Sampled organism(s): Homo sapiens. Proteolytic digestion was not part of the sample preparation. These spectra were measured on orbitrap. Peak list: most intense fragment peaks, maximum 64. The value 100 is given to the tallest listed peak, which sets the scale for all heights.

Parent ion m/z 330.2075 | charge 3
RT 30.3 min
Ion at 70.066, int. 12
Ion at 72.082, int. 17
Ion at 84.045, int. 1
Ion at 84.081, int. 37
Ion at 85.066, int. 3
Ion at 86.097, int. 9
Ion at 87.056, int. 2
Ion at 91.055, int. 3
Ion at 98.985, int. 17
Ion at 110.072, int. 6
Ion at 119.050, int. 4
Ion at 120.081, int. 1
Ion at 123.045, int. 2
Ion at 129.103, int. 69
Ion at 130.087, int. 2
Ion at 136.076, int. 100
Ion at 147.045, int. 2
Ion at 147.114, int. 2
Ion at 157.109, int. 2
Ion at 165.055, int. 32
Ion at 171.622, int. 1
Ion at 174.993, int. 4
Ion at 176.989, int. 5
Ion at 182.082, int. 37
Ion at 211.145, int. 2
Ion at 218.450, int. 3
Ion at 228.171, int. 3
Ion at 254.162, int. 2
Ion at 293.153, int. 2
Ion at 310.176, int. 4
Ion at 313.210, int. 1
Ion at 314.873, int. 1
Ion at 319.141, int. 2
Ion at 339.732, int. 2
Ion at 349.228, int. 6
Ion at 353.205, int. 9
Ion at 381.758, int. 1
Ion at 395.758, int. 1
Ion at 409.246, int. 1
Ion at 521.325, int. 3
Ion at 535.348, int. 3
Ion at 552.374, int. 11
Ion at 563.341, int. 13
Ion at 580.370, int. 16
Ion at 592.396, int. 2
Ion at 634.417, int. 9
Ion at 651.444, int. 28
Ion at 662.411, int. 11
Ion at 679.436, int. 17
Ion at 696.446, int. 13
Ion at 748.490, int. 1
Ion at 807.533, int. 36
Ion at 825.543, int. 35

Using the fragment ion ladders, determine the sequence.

Neutral mass 987.601 Da (precursor m/z 330.2075, 3+).

y series, read from the C-terminus, beginning at water plus a proton (19.018):
y1 182.082: +163.064 = Y
y2 310.176: +128.094 = K
y3 409.246: +99.070 = V
From: last y ion; to: whole peptide (MH+); difference: 579.36 = an unread stretch

The b series is read from the N-terminus and starts from a proton (1.007):
b2 313.210: +312.203 = possibly R + R
b 580.370: +267.160 = an unread stretch
b 679.436: +99.066 = V
b 807.533: +128.097 = K
MH+ minus water minus the last b ion: 163.06 = Y

Reading, N- to C-terminus: [312.203][267.160]VKY (unresolved stretches are given as masses).

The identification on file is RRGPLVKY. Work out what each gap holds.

312.203 Da is RR, whose residues add up to 312.202.
267.160 Da is GPL, whose residues add up to 267.158.
Calculated mass 987.598 Da; observed 987.601 Da.

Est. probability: 99%
Labelled peaks: 182.08 y1 | 310.18 y2 | 409.25 y3 | 313.21 b2 | 157.11 b2 2+ | 580.37 b5 | 679.44 b6 | 807.53 b7 | 293.15 y2-NH3 | 353.21 b3-NH3 | 563.34 b5-NH3 | 662.41 b6-NH3 | 395.76 b7-NH3 2+ | 552.37 a5 | 651.44 a6 | 211.15 PL internal | 228.17 VK internal | 70.07 imm P | 72.08 imm V | 84.08 imm K-NH3 | 86.10 imm L/I | 136.08 imm Y